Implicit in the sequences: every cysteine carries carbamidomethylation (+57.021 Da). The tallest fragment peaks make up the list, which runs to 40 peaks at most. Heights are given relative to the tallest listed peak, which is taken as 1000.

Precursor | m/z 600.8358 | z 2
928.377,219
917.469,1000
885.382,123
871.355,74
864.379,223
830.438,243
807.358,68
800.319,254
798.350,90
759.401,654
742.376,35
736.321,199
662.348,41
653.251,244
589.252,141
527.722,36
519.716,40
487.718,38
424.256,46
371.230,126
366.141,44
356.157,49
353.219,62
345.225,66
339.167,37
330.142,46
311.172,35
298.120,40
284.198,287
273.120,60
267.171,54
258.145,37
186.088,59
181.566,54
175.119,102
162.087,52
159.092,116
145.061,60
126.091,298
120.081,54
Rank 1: LK(ac)SAPTSEK(ac)R
Assignment confidence: 90%
Competing matches: nothing close
Molecular formula: C51H89N15O18
Calculated monoisotopic mass: 1199.6510 Da
Error: +5.0 ppm
Matched intensity: 55%
Bonds covered: 6 of 9
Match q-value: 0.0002
From protein: Suppressor of glycerol defect protein 1 (SGD1, Q06132)
Residues: 72-81
Residues whose order the peaks leave open: L1-K2, T6-E8
Assigned peaks: 126.091 [imm. K(ac)-17], 175.119 [y(1)], 258.145 [internal K(ac)S], 267.171 [b(2)-17], 284.198 [b(2)], 345.225 [y(2)], 353.219 [b(3)-18], 371.230 [b(3)], 424.256 [b(4)-18], 662.348 [y(5)], 742.376 [y(6)-17], 759.401 [y(6)], 830.438 [y(7)], 917.469 [y(8)]

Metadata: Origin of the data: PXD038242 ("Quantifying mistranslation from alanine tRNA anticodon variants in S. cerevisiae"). The sample material stems from Saccharomyces cerevisiae. Experimental condition: material: cells; medium: medium lacking leucine and uracil. Proteins were cut into peptides with trypsin. Note that the data were acquired on Orbitrap Eclipse with HCD fragmentation.